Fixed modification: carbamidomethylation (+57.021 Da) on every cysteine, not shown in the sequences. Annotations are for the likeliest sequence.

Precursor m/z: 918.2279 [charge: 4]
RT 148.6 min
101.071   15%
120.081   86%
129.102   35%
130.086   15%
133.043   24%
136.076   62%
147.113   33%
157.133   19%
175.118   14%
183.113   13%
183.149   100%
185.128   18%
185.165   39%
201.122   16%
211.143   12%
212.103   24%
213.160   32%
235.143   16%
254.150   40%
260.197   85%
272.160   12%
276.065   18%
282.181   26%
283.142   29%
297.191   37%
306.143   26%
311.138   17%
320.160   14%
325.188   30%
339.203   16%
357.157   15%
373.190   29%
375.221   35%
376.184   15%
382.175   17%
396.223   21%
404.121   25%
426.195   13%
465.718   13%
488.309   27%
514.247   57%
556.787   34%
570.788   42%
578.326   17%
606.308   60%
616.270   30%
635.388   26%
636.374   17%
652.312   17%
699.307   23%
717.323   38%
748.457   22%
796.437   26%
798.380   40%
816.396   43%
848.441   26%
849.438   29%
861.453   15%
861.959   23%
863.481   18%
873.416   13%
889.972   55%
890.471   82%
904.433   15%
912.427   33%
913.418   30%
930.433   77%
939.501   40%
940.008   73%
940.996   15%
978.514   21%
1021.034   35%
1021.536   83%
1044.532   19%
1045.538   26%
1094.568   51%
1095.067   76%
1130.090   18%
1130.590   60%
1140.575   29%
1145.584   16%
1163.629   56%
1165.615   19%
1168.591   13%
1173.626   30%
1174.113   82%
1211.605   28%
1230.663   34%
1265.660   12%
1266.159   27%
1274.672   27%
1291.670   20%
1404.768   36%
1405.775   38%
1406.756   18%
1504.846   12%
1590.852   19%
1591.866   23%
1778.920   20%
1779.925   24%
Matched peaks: y1 (147.113), y2 (260.197), y3 (375.221), y4 (488.309), y6 (748.457), y7 (863.481), y8 (978.514), y10 (1163.629), y11 (1291.670), y12 (1404.768), y14 (1590.852), y15++ (861.453), y16 (1778.920), y16++ (889.972), y17++ (939.501), y18++ (1021.034), y19++ (1094.568), y20++ (1130.090), y21++ (1173.626), y23++ (1265.660), y30++ (1591.866), b2 (213.160), b3 (373.190), b5 (616.270), b6 (717.323), b7 (816.396), b8 (873.416), b9 (930.433), b11 (1140.575), b12 (1211.605), y1-H2O (129.102), y1-NH3 (130.086), y11-NH3 (1274.672), b6-H2O (699.307), b7-H2O (798.380), b9-H2O (912.427), b9-NH3 (913.418), a2 (185.165), int IA-CO (157.133), int TV-H2O (183.113), int PI-CO (183.149), int IA (185.128), int TV (201.122), int PI (211.143), int GGP (212.103), int ALS-H2O (254.150), int ALS (272.160), int CD (276.065), int PIA (282.181), int FY-CO (283.142), int SAF (306.143), int FY (311.138), int YVG (320.160), int GGPI (325.188), int GPIA (339.203), int DIF (376.184), int AFY (382.175), int CDQ (404.121), imm Q (101.071), imm F (120.081), imm C(cam) (133.043), imm Y (136.076), y15++ M+1 (861.959), y16++ M+1 (890.471), y17++ M+1 (940.008), y18++ M+1 (1021.536), y19++ M+1 (1095.067), y23++ M+1 (1266.159), y12 M+1 (1405.775), y16 M+1 (1779.925)
Possible peptides:
  VLCDQTVGGPIALSAFYVGMSVLQGKDDIFLDLK: very strong, 99%
Modifications: only the fixed ones | Molecular formula: C166H265N39O50S2 | Calculated monoisotopic mass: 3668.8834 Da | Protein's organism: Mus musculus | Precursor neutral mass: 3668.882 Da | Order not fixed by the main ion series: V1-L2, P10-I11, S21-V22, G25-K26, I29-F30

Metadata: Organism of origin: Mus musculus. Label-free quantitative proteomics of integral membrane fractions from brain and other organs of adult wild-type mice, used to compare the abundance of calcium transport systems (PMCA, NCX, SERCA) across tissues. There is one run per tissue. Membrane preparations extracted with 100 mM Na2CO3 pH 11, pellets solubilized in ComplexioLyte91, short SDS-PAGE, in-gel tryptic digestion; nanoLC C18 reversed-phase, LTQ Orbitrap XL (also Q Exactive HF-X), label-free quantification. Recorded for this sample: genotype: wild type; material: kidney; extract: integral membrane fraction (carbonate-extracted); time: adult. For digestion, trypsin was used.